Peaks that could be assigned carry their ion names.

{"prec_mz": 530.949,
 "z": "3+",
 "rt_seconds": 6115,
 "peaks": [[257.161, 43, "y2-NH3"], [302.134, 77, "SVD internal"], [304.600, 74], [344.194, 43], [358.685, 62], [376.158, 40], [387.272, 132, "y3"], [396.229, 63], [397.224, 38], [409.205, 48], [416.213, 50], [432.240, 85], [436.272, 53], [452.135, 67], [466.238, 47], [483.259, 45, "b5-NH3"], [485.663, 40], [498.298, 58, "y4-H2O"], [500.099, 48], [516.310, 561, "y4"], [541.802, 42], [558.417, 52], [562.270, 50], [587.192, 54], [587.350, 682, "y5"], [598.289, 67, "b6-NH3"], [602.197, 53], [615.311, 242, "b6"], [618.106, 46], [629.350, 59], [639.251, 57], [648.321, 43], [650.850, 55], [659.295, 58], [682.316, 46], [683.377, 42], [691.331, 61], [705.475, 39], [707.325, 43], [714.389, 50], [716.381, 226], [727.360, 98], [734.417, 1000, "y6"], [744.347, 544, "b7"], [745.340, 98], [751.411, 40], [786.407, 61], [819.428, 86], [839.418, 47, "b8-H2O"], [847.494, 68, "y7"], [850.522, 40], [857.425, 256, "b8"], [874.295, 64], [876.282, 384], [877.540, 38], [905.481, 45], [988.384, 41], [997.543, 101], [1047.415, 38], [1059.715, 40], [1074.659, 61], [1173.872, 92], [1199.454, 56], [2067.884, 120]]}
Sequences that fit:
1) NKASVDELFAEIVR - 90%
Modified residues: none; Chemical formula: C70H115N19O23; Theoretical neutral mass: 1589.8413 Da; Matched intensity: 53%; Cleavages seen: 6 of 13; Organism: Homo sapiens; Residues the ladder does not order: N1-D6, I12-R14

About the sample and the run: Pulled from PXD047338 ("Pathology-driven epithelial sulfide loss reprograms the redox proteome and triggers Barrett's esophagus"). organism=Homo sapiens. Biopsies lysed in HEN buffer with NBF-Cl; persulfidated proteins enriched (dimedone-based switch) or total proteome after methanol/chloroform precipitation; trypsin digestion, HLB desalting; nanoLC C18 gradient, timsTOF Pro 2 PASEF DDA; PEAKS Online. Experimental condition: material: esophageal biopsy. The protease used was trypsin. Which instrument? timsTOF Pro 2.